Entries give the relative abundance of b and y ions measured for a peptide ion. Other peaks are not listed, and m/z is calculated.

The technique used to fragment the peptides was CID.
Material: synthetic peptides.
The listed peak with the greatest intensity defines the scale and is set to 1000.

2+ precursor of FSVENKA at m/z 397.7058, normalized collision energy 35
	218.150; 20 [y2]
	231.121; 1 [y4(2+)]
	235.108; 495 [b2]
	280.656; 78 [y5(2+)]
	324.172; 7 [y6(2+)]
	332.193; 143 [y3]
	334.176; 19 [b3]
	353.182; 109 [b6(2+)]
	461.235; 335 [y4]
	463.219; 70 [b4]
	560.304; 1000 [y5]
	577.262; 27 [b5]
	647.336; 274 [y6]
	705.357; 33 [b6]

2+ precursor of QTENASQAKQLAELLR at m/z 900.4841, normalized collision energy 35
	288.203; 110 [y2]
	359.156; 17 [b3]
	401.287; 375 [y3]
	473.199; 47 [b4]
	521.324; 30 [y9(2+)]
	530.330; 385 [y4]
	544.236; 73 [b5]
	585.354; 36 [y10(2+)]
	600.304; 43 [b11(2+)]
	601.367; 460 [y5]
	628.870; 84 [y11(2+)]
	631.268; 106 [b6]
	664.388; 201 [y12(2+)]
	700.344; 22 [b13(2+)]
	714.451; 592 [y6]
	721.410; 840 [y13(2+)]
	756.886; 72 [b14(2+)]
	759.327; 98 [b7]
	785.931; 313 [y14(2+)]
	813.428; 453 [b15(2+)]
	830.364; 122 [b8]
	836.455; 482 [y15(2+)]
	842.509; 1000 [y7]
	958.459; 100 [b9]
	970.604; 722 [y8]
	1041.641; 753 [y9]
	1086.517; 98 [b10]
	1169.700; 480 [y10]
	1199.601; 152 [b11]
	1256.732; 814 [y11]
	1270.639; 85 [b12]
	1327.769; 209 [y12]
	1399.681; 126 [b13]
	1441.812; 151 [y13]
	1512.765; 68 [b14]
	1570.855; 54 [y14]
	1625.849; 104 [b15]
	1671.902; 12 [y15]

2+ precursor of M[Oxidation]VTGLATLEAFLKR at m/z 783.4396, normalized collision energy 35
	247.111; 50 [b2]
	303.214; 50 [y2]
	348.159; 51 [b3]
	405.180; 37 [b4]
	416.298; 112 [y3]
	489.293; 18 [y8(2+)]
	518.264; 84 [b5]
	524.811; 37 [y9(2+)]
	563.366; 164 [y4]
	581.353; 41 [y10(2+)]
	589.301; 68 [b6]
	609.864; 88 [y11(2+)]
	634.404; 354 [y5]
	660.388; 684 [y12(2+)]
	690.349; 47 [b7]
	696.384; 15 [b13(2+)]
	709.922; 44 [y13(2+)]
	763.446; 387 [y6]
	803.433; 29 [b8]
	876.530; 340 [y7]
	932.476; 44 [b9]
	977.578; 729 [y8]
	1003.513; 30 [b10]
	1048.615; 1000 [y9]
	1150.581; 31 [b11]
	1161.699; 125 [y10]
	1218.720; 320 [y11]
	1263.665; 29 [b12]
	1319.768; 373 [y12]
	1391.760; 13 [b13]
	1418.837; 12 [y13]

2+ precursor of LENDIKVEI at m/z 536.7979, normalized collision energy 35
	243.134; 587 [b2]
	261.145; 68 [y2]
	301.200; 11 [y5(2+)]
	357.177; 91 [b3]
	357.195; 91 [b6(2+)]
	360.213; 45 [y3]
	415.735; 53 [y7(2+)]
	471.251; 521 [b8(2+)]
	472.204; 299 [b4]
	480.256; 74 [y8(2+)]
	488.308; 292 [y4]
	585.288; 181 [b5]
	601.392; 207 [y5]
	713.383; 42 [b6]
	716.419; 133 [y6]
	812.451; 351 [b7]
	830.462; 1000 [y7]
	941.494; 372 [b8]
	959.504; 67 [y8]

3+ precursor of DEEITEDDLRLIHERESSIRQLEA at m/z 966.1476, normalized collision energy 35
	332.182; 21 [y3]
	365.216; 13 [y6(2+)]
	374.119; 285 [b3]
	408.732; 14 [y7(2+)]
	452.248; 37 [y8(2+)]
	460.240; 59 [y4]
	487.203; 124 [b4]
	588.251; 95 [b5]
	594.820; 953 [y10(2+)]
	616.341; 103 [y5]
	659.341; 283 [y11(2+)]
	665.312; 182 [b11(2+)]
	717.294; 147 [b6]
	727.871; 846 [y12(2+)]
	729.425; 253 [y6]
	784.413; 389 [y13(2+)]
	790.384; 101 [b13(2+)]
	816.457; 292 [y7]
	832.321; 261 [b7]
	840.955; 590 [y14(2+)]
	903.489; 1000 [y8]
	919.006; 344 [y15(2+)]
	932.955; 310 [b15(2+)]
	947.348; 285 [b8]
	975.548; 733 [y16(2+)]
	997.477; 359 [b16(2+)]
	1032.532; 717 [y9]
	1033.061; 717 [y17(2+)]
	1060.432; 183 [b9]
	1084.509; 141 [b18(2+)]
	1090.575; 186 [y18(2+)]
	1141.051; 126 [b19(2+)]
	1155.096; 125 [y19(2+)]
	1188.633; 308 [y10]
	1205.620; 117 [y20(2+)]
	1216.533; 201 [b10]
	1219.101; 155 [b20(2+)]
	1317.676; 114 [y11]
	1326.683; 34 [y22(2+)]
	1329.617; 67 [b11]
	1339.673; 45 [b22(2+)]
	1442.701; 109 [b12]
	1454.735; 29 [y12]
	1567.819; 4 [y13]
	1579.760; 67 [b13]
	1680.903; 24 [y14]
	1708.802; 117 [b14]

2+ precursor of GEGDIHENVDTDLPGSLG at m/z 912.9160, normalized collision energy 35
	276.155; 1 [y3]
	333.177; 2 [y4]
	359.120; 3 [b4]
	430.230; 500 [y5]
	472.204; 7 [b5]
	476.212; 1 [b9(2+)]
	533.725; 1 [b10(2+)]
	543.314; 77 [y6]
	584.249; 3 [b11(2+)]
	609.263; 17 [b6]
	641.763; 6 [b12(2+)]
	658.341; 11 [y7]
	677.318; 2 [y13(2+)]
	698.305; 19 [b13(2+)]
	733.860; 7 [y14(2+)]
	738.305; 44 [b7]
	746.831; 34 [b14(2+)]
	759.388; 27 [y8]
	775.342; 26 [b15(2+)]
	818.858; 291 [b16(2+)]
	852.348; 85 [b8]
	874.415; 49 [y9]
	875.400; 454 [b17(2+)]
	884.405; 15 [y17(2+)]
	951.417; 115 [b9]
	973.484; 11 [y10]
	1066.444; 78 [b10]
	1087.527; 17 [y11]
	1167.491; 59 [b11]
	1216.569; 13 [y12]
	1282.518; 123 [b12]
	1353.628; 17 [y13]
	1395.602; 1000 [b13]
	1466.712; 13 [y14]
	1492.655; 2 [b14]
	1549.677; 9 [b15]
	1581.739; 1 [y15]
	1636.708; 4 [b16]
	1638.761; 1 [y16]

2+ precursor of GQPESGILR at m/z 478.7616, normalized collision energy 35
	175.119; 5 [y1]
	186.087; 257 [b2]
	283.140; 2 [b3]
	288.203; 12 [y2]
	386.222; 1000 [y7(2+)]
	401.287; 7 [y3]
	412.183; 12 [b4]
	450.251; 2 [y8(2+)]
	458.309; 11 [y4]
	499.215; 11 [b5]
	545.341; 16 [y5]
	556.236; 2 [b6]
	669.320; 7 [b7]
	674.383; 6 [y6]
	771.436; 917 [y7]
	782.404; 10 [b8]

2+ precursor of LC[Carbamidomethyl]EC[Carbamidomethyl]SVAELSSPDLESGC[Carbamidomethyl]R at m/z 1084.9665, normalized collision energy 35
	335.150; 1 [y2]
	392.171; 17 [y3]
	403.165; 7 [b3]
	479.203; 113 [y4]
	554.240; 8 [y10(2+)]
	563.195; 31 [b4]
	608.246; 75 [y5]
	610.782; 7 [y11(2+)]
	650.227; 12 [b5]
	675.304; 2 [y12(2+)]
	721.330; 116 [y6]
	749.296; 77 [b6]
	820.333; 54 [b7]
	836.357; 45 [y7]
	883.888; 4 [y16(2+)]
	933.409; 1000 [y8]
	949.375; 122 [b8]
	1020.441; 762 [y9]
	1028.424; 6 [y18(2+)]
	1062.459; 241 [b9]
	1107.474; 792 [y10]
	1149.491; 144 [b10]
	1220.558; 466 [y11]
	1236.524; 120 [b11]
	1333.576; 1 [b12]
	1349.600; 292 [y12]
	1420.637; 379 [y13]
	1448.603; 30 [b13]
	1519.706; 55 [y14]
	1561.687; 37 [b14]
	1606.738; 44 [y15]
	1690.730; 56 [b15]
	1766.768; 26 [y16]
	1777.762; 19 [b16]
	1834.783; 6 [b17]
	1994.814; 15 [b18]

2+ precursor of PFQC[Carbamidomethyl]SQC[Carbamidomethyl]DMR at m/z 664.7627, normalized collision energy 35
	245.128; 117 [b2]
	306.159; 742 [y2]
	355.141; 66 [y5(2+)]
	373.187; 229 [b3]
	398.657; 20 [y6(2+)]
	421.186; 199 [y3]
	542.702; 358 [y8(2+)]
	581.217; 343 [y4]
	616.236; 662 [y9(2+)]
	620.250; 392 [b5]
	709.276; 239 [y5]
	748.308; 108 [b6]
	796.308; 416 [y6]
	908.339; 70 [b7]
	956.338; 765 [y7]
	1023.366; 1000 [b8]
	1084.397; 586 [y8]
	1154.406; 53 [b9]
	1231.465; 92 [y9]

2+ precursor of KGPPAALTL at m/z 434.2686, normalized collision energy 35
	132.102; 157 [y1]
	186.124; 19 [b2]
	226.137; 1 [b5(2+)]
	233.150; 640 [y2]
	261.655; 2 [b6(2+)]
	283.176; 5 [b3]
	318.197; 32 [b7(2+)]
	346.234; 126 [y3]
	368.721; 451 [b8(2+)]
	380.229; 15 [b4]
	451.266; 62 [b5]
	488.308; 17 [y5]
	522.303; 120 [b6]
	585.361; 15 [y6]
	635.388; 952 [b7]
	682.413; 40 [y7]
	736.435; 1000 [b8]
	739.435; 4 [y8]